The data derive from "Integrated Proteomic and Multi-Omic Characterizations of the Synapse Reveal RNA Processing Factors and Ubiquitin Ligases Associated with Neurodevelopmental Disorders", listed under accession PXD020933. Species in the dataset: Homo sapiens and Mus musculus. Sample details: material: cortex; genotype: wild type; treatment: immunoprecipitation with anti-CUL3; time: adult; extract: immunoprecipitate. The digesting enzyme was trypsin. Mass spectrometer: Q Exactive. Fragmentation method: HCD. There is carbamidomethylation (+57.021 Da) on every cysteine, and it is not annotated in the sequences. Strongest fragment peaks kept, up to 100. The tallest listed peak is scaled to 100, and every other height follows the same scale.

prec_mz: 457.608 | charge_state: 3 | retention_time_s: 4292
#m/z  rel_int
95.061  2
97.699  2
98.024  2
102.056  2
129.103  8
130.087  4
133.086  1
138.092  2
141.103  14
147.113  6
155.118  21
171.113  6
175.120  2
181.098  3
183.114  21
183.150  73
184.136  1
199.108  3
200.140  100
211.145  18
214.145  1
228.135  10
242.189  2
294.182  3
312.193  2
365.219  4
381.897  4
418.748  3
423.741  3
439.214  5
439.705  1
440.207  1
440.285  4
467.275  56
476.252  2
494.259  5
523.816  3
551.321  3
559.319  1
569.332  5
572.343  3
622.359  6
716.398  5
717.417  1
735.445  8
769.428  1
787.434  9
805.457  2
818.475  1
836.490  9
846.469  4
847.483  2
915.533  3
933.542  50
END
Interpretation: NIPIPTLKEFAK
Assignment confidence: confident
Modifications: none
Molecular formula: C65H107N15O17
Theoretical neutral mass: 1369.7969 Da
Bond coverage: 9 of 11
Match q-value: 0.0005
Source protein: Tropomodulin-2 (Tmod2, Q9JKK7)
Order not shown by the fragments: N1-I2, F10-A11
Labelled peaks: imm(E) at 102.056, y1-H2O at 129.103, y1-NH3 at 130.087, y1 at 147.113, PT-CO internal at 171.113, PT-H2O internal at 181.098, y3++ at 183.114, IP-CO internal at 183.150, PT internal at 199.108, a2 at 200.140, IP internal at 211.145, b2 at 228.135, LK internal at 242.189, IPT-H2O internal at 294.182, IPT internal at 312.193, y3 at 365.219, y10+++ at 381.897, y7++ at 418.748, PTLK internal at 440.285, y8++ at 467.275, y4-H2O at 476.252, y4 at 494.259, y9++ at 523.816, PTLKE internal at 569.332, y10++ at 572.343, y5 at 622.359, PTLKEF internal at 716.398, y6 at 735.445, y7-H2O at 818.475, y7 at 836.490, y8-H2O at 915.533, y8 at 933.542